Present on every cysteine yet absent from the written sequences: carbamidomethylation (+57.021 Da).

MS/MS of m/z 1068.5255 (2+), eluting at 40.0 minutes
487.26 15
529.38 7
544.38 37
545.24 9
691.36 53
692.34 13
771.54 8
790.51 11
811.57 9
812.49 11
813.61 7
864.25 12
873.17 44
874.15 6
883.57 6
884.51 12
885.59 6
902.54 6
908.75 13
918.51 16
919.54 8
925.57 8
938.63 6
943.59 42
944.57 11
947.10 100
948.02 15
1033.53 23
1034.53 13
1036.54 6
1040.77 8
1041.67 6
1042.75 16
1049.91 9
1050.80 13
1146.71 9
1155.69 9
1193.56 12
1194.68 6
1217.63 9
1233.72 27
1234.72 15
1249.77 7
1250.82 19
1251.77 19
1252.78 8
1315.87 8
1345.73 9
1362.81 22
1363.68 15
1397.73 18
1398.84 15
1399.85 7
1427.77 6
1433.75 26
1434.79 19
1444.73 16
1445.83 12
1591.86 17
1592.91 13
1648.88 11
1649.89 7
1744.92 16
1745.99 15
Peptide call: LWSSEM[+15.9949]ACLVGDELLQIR - very likely, 90%
PTMs: oxidation on M6 | Elemental formula: C92H150N24O30S2 | Theoretical neutral mass: 2135.0391 Da | Mass error: -1.2 ppm | Backbone bonds with an ion: 7 of 17 | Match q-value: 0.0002 | Protein: Probable acyl-CoA dehydrogenase FadE10 (fadE10, P9WQF7) | Organism: Mycobacterium tuberculosis | Neutral mass: 2135.036 Da
Peak annotations: 529.38 y4 | 771.54 y6 | 943.59 y8 | 1042.75 y9 | 1155.69 y10 | 1315.87 y11 | 1193.56 b10 | 1250.82 b11 | 925.57 y8-H2O | 944.57 y8 isotope | 1194.68 b10 isotope | 1251.77 b11 isotope

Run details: The sample was sourced from Mycobacterium tuberculosis variant bovis BCG. The sample: strain: BCG; material: membrane vesicles; extract: SDS-PAGE in-gel tryptic digest. Cleavage enzyme: trypsin. Instrument: LTQ Orbitrap Velos Pro. Expect fragment mass errors of up to 0.5 m/z.